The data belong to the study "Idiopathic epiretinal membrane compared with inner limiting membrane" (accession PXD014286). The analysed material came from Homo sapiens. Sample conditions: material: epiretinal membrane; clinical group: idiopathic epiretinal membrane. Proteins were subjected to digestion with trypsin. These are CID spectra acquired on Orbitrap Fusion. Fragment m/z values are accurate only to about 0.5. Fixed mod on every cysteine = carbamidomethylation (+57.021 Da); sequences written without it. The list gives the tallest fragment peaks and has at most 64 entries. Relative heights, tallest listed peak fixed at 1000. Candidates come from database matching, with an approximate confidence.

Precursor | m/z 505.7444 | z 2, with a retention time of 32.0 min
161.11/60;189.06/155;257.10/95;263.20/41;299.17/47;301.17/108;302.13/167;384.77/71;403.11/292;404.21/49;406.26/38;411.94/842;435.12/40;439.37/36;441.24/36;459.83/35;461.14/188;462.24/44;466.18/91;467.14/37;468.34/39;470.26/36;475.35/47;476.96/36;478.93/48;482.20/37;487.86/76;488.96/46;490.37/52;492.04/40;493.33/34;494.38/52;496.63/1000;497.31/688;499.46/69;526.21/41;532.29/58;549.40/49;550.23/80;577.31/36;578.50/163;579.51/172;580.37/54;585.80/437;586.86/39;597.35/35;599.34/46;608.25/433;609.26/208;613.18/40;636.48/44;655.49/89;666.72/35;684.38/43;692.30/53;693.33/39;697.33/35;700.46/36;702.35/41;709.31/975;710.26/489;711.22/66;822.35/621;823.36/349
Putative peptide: GMLTFCGPK
Match probability: 0.99
Chemical formula: C44H71N11O12S2 | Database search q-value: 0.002 | Cleavage: one end was not made by the enzyme
Ion assignments: 301.17 y3; 461.14 y4; 608.25 y5; 709.31 y6; 822.35 y7; 411.94 y7^2+; 189.06 b2; 302.13 b3; 403.11 b4; 550.23 b5; 532.29 b5-H2O; 161.11 a2; 496.63 precursor-H2O^2+; 404.21 b4 isotope; 462.24 y4 isotope; 609.26 y5 isotope; 823.36 y7 isotope